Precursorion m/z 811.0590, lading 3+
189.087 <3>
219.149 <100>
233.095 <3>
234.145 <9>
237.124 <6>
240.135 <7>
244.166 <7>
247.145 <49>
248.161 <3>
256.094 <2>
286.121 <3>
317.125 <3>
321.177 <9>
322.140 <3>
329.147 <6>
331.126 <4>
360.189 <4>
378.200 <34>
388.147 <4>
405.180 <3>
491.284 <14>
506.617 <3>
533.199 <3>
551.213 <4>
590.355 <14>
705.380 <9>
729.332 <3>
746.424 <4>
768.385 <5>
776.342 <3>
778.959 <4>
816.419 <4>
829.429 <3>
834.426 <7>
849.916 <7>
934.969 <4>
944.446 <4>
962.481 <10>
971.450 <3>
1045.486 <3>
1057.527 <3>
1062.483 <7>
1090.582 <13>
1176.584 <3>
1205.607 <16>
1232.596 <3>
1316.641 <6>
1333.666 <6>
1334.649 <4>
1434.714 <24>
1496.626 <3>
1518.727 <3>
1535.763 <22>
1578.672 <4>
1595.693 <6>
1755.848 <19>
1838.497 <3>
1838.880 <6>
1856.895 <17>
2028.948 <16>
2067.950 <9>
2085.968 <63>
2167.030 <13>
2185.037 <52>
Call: FVVGGDTGYTTQDKQEDVIGSSK
Assignment confidence: 0.99
Modifications: none
Elemental formula: C104H163N27O40
Calculated monoisotopic mass: 2430.1551 Da
Error: +0.0 ppm
Explained intensity: 83%
Backbone bonds with an ion: 19 of 22
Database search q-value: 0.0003
Species: Saccharomyces cerevisiae
Residues whose order the peaks leave open: F1-V2, G5-D6, S22-K23
Assignments:
- 219.15: a2
- 234.15: y2
- 247.15: b2
- 321.18: y3
- 322.14: internal TGY
- 329.15: internal VGGD
- 331.13: internal GGDT
- 360.19: y4-H2O
- 378.20: y4
- 491.28: y5
- 590.36: y6
- 705.38: y7
- 768.39: y14++
- 816.42: y8-H2O
- 834.43: y8
- 849.92: y15++
- 962.48: y9
- 1090.58: y10
- 1205.61: y11
- 1316.64: y12-NH3
- 1333.67: y12
- 1434.71: y13
- 1518.73: y14-NH3
- 1535.76: y14
- 1755.85: y16
- 1838.88: y17-H2O
- 1856.90: y17
- 2028.95: y19
- 2067.95: y20-H2O
- 2085.97: y20
- 2167.03: y21-H2O
- 2185.04: y21

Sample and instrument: Taxonomy: Saccharomyces cerevisiae. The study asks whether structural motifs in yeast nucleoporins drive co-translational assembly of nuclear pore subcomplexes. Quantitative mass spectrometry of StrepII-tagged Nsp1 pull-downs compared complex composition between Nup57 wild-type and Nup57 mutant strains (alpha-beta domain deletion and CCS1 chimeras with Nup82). The sample: material: affinity pull-down eluate. enzyme=trypsin. The spectra were recorded on Orbitrap Fusion Lumos. Processing: isotope clusters collapsed and converted to charge 1; other peaks left as measured.